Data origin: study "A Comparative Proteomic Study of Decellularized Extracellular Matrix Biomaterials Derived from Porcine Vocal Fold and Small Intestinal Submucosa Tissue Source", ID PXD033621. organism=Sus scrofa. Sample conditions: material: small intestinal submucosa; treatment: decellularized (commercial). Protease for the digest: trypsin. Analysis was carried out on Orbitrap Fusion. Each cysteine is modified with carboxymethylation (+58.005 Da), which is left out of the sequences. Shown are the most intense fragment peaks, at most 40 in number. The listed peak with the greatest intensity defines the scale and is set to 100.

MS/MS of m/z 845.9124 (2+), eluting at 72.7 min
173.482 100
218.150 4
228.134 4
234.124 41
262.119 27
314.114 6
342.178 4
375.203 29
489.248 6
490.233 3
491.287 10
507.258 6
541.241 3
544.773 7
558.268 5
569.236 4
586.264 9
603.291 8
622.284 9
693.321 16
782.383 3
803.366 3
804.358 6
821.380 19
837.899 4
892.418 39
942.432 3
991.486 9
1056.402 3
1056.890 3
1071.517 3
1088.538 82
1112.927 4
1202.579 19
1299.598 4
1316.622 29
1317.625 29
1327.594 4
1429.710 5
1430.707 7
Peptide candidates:
1. NFINNPVAQADW(diox)AAK (good, 90%)
PTMs: dioxidation on W12 | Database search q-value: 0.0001
Fragment ions: 218.150 = y2; 228.134 = internal-IN; 234.124 = a2; 262.119 = b2; 342.178 = internal-INN; 375.203 = b3; 489.248 = b4; 490.233 = y4-NH3; 507.258 = y4; 544.773 = y10^2+; 586.264 = b5-NH3; 603.291 = b5; 622.284 = y5; 693.321 = y6; 782.383 = b7-NH3; 803.366 = y7-H2O; 804.358 = y7-NH3; 821.380 = y7; 892.418 = y8; 991.486 = y9; 1071.517 = y10-NH3; 1088.538 = y10; 1202.579 = y11; 1299.598 = y12-NH3; 1316.622 = y12; 1317.625 = y12 isotope; 1429.710 = y13; 1430.707 = y13 isotope